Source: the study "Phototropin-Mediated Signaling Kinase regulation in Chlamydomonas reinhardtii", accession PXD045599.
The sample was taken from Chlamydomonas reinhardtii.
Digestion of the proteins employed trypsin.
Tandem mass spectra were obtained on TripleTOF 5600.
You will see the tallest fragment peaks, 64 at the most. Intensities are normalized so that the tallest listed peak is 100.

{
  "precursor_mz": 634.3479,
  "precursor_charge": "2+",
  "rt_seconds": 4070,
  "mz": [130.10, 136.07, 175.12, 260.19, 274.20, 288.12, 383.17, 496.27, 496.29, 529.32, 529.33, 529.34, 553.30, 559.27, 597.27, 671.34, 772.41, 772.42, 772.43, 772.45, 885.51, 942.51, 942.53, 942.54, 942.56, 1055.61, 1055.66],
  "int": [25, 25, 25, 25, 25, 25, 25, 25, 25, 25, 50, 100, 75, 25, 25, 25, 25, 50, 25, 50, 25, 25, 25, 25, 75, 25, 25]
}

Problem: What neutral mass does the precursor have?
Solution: 1266.681 Da, obtained as 2 × (m/z − 1.00728).

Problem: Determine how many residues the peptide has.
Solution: The peptide has 13 residues.

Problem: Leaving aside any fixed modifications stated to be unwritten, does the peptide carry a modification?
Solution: The answer is no.

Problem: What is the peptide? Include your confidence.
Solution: DPLGLGADPTALK, 99%

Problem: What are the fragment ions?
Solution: b5 = 496.27; y5 = 529.33; b6 = 553.30; y8 = 772.42; y9 = 885.51; y10 = 942.53; y11 = 1055.61